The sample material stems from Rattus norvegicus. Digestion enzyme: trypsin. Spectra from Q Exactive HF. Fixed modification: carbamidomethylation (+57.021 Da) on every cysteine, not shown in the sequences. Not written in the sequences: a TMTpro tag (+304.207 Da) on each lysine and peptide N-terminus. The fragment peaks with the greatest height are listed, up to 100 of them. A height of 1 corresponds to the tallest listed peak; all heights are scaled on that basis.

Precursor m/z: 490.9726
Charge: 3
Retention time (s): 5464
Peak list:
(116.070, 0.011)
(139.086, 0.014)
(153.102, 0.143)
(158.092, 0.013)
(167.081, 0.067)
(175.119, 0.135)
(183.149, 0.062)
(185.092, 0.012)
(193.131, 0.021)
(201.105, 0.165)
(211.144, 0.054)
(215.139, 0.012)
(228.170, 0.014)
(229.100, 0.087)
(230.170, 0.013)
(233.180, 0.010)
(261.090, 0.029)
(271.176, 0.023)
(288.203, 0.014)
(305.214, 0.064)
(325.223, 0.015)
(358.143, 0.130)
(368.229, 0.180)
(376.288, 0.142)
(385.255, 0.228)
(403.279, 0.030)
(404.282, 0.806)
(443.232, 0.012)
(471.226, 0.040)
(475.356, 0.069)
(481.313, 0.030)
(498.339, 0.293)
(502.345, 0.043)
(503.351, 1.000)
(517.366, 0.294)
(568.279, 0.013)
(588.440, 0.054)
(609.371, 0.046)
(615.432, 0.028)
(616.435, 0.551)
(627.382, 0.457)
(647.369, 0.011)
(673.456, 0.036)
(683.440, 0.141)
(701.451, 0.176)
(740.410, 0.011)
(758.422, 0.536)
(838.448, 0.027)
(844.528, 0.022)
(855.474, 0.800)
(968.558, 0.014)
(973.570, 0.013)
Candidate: VVLPMELPIR
Estimated probability: 99%
Also possible: -
Monoisotopic mass: 1469.8964 Da | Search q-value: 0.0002
Fragment ions: {"158.09": "y1-NH3", "175.12": "y1", "183.15": "internal LP-CO", "193.13": "y3²⁺", "201.11": "internal PM-CO", "211.14": "internal LP", "229.10": "internal PM", "261.09": "internal ME", "271.18": "y2-NH3", "288.20": "y2", "305.21": "tag ion", "358.14": "internal PME", "368.23": "y3-NH3", "376.29": "a1", "385.26": "y3", "404.28": "b1", "471.23": "internal LPME", "475.36": "a2", "481.31": "y4-NH3", "498.34": "y4", "503.35": "b2", "568.28": "internal PMELP", "588.44": "a3", "609.37": "y5-H2O", "616.44": "b3", "627.38": "y5", "740.41": "y6-H2O", "758.42": "y6", "838.45": "y7-NH3", "844.53": "b5", "855.47": "y7", "968.56": "y8", "973.57": "b6"}